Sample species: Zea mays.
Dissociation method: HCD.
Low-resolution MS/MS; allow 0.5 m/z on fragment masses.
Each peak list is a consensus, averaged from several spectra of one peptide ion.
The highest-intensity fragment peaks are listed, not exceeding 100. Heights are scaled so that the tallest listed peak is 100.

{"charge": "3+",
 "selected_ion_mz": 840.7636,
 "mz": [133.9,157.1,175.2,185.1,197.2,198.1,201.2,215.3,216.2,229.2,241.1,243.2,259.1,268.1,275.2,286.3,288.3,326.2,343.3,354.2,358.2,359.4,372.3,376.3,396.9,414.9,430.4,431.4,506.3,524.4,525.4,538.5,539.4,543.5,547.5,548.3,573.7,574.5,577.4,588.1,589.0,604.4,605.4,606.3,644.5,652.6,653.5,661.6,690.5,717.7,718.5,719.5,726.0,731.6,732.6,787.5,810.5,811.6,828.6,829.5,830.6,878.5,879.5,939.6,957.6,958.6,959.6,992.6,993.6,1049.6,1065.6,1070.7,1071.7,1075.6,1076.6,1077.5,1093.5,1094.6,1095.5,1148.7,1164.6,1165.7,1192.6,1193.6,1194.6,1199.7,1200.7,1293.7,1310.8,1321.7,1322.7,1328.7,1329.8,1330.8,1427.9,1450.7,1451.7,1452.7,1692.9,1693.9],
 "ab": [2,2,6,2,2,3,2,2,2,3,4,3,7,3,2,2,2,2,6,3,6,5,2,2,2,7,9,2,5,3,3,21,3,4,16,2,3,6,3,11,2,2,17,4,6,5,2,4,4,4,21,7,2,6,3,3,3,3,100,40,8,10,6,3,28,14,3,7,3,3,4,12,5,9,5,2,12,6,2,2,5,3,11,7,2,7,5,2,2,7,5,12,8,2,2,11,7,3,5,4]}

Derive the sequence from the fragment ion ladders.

Taking the precursor at m/z 840.7636 with its charge of 3+, we get a neutral mass of 2519.269 Da.

y ions: C-terminus first, starting mass water plus a proton (19.018):
y1 175.2: +156.2 = R
y2 288.3: +113.1 = L/I
y4 430.4: +142.1 = a gap consistent with A + A
y5 543.5: +113.1 = L/I
y6 644.5: +101.0 = T
y7 731.6: +87.1 = S
y8 828.6: +97.0 = P
y9 957.6: +129.0 = E
y10 1070.7: +113.1 = L/I
y11 1199.7: +129.0 = E
y12 1328.7: +129.0 = E
y13 1427.9: +99.2 = V
The gap from the last y ion to the whole peptide (MH+) is 1092.4, which corresponds to unidentified residues

b series, N-terminal residue first, counted from a proton (1.007):
b? 343.3: +342.3 = a gap that could be R + W
b? 506.3: +163.0 = Y
b? 605.4: +99.1 = V
b? 718.5: +113.1 = L/I
b? 878.5: +160.0 = a gap that could be C + G
b? 992.6: +114.1 = N
b? 1093.5: +100.9 = T
b? 1192.6: +99.1 = V
b? 1321.7: +129.1 = E
b? 1450.7: +129.0 = E
b? 1692.9: +242.2 = a gap that could be E + L/I, or K/Q + N

Combined: <gap 342.3>YVL<gap 160.0>NTVEELEPSTL<gap 142.1>LR. These steps give only the mass of each gap. L is written for L/I.

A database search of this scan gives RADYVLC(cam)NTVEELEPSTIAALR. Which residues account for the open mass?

Gap 342.3 -> RAD (342.165)
Gap 160.0 -> C(cam) (160.031)
Gap 142.1 -> AA (142.074)
Total: 2519.269 Da calculated, 2519.269 Da from the precursor.

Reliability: 99%
Marked peaks:
| m/z | ion |
|---|---|
| 175.2 | y1 +R |
| 288.3 | y2 +L |
| 430.4 | y4 +AA |
| 543.5 | y5 +I |
| 644.5 | y6 +T |
| 731.6 | y7 +S |
| 828.6 | y8 +P |
| 414.9 | y8²⁺ |
| 957.6 | y9 +E |
| 1070.7 | y10 +L |
| 1199.7 | y11 +E |
| 1328.7 | y12 +E |
| 1427.9 | y13 +V |
| 343.3 | b3 +RAD |
| 506.3 | b4 +Y |
| 605.4 | b5 +V |
| 718.5 | b6 +L |
| 878.5 | b7 +C(cam) |
| 992.6 | b8 +N |
| 1093.5 | b9 +T |
| 547.5 | b9²⁺ |
| 1192.6 | b10 +V |
| 1321.7 | b11 +E |
| 661.6 | b11²⁺ |
| 1450.7 | b12 +E |
| 726.0 | b12²⁺ |
| 1692.9 | b14 +LE |
| 525.4 | y5-H2O |
| 810.5 | y8-H2O |
| 811.6 | y8-NH3 |
| 939.6 | y9-H2O |
| 1310.8 | y12-H2O |
| 1075.6 | b9-H2O |
| 538.5 | b9-H2O²⁺ |
| 588.1 | b10-H2O²⁺ |
| 577.4 | a5 |
| 690.5 | a6 |
| 1065.6 | a9 |
| 431.4 | y4 M+1 |
| 606.3 | b5 M+1 |
| 719.5 | b6 M+1 |
| 732.6 | y7 M+1 |
| 829.5 | y8 M+1 |
| 879.5 | b7 M+1 |
| 993.6 | b8 M+1 |
| 1071.7 | y10 M+1 |
| 1094.6 | b9 M+1 |
| 1193.6 | b10 M+1 |
| 1200.7 | y11 M+1 |
| 1322.7 | b11 M+1 |
| 1329.8 | y12 M+1 |
| 1451.7 | b12 M+1 |
| 1693.9 | b14 M+1 |